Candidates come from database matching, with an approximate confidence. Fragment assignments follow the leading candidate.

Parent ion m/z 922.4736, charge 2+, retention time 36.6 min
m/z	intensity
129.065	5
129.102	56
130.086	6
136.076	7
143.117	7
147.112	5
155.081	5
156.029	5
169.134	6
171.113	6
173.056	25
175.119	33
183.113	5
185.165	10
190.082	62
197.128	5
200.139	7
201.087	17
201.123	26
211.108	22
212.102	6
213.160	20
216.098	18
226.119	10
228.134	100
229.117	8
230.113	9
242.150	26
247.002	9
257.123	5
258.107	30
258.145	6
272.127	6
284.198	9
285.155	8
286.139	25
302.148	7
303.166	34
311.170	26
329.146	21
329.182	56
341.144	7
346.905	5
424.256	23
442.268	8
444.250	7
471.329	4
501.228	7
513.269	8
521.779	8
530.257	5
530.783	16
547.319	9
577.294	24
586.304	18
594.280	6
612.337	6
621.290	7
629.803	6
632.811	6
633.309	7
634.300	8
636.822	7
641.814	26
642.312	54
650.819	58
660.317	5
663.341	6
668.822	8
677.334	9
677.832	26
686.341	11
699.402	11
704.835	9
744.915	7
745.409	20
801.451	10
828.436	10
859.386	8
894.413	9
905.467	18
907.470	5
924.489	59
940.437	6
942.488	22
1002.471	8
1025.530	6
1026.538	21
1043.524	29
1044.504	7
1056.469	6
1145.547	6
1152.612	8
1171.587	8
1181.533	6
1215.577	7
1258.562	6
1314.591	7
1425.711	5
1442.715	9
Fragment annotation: 143.117 (int. AV-28); 171.113 (int. AV); 173.056 (y2-17); 185.165 (int. VL-28); 190.082 (y2); 200.139 (a2); 201.087 (int. EA); 211.108 (b2-17); 212.102 (int. TQ-18); 213.160 (int. VL); 216.098 (int. NT); 228.134 (b2); 230.113 (int. TQ); 242.150 (int. AAV); 258.107 (int. QE); 258.145 (int. KE); 284.198 (int. AVL); 285.155 (y3-18); 286.139 (y3-17); 303.166 (y3); 311.170 (b3-18); 329.146 (int. QEA); 329.182 (b3); 424.256 (b4-18); 442.268 (b4); 501.228 (int. KEEN); 513.269 (b9-18(2+)); 577.294 (b10-18(2+)); 586.304 (b10(2+)); 641.814 (b11-18(2+)); 642.312 (b11-17(2+)); 650.819 (b11(2+)); 677.334 (b12-18(2+)); 677.832 (b12-17(2+)); 686.341 (b12(2+)); 699.402 (b6); 828.436 (b7); 924.489 (b8-18); 942.488 (b8); 1025.530 (b9-18); 1043.524 (b9); 1145.547 (y11); 1171.587 (b10); 1442.715 (b13)
Possible sequences:
1. INTLKEENTQEAAVLNG, probability 99%
Modifications: none | Elemental formula: C77H130N22O30 | Calculated monoisotopic mass: 1842.9323 Da | Precursor error: +0.2 ppm | Matched intensity: 66% | Precursor neutral mass: 1842.933 Da | Specificity: one end was not made by the enzyme

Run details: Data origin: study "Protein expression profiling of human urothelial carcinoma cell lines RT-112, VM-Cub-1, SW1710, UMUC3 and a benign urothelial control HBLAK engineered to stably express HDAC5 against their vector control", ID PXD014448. The sample derives from Homo sapiens. The study examines how stable lentiviral overexpression of HDAC5 changes the proteome of four urothelial carcinoma cell lines (RT112, VM-Cub-1, SW1710, UM-UC-3), each compared with its vector-only control. A benign immortalized urothelial cell line (HBLAK) with vector only was included as a non-cancerous reference. Conditions of this sample: strain: UM-UC-3; material: cultured cells; genotype: empty vector control; health: urothelial carcinoma; medium: DMEM GlutaMAX with 10% fetal calf serum. Digestion enzyme: trypsin. Fragmentation by HCD; spectra measured on Q Exactive.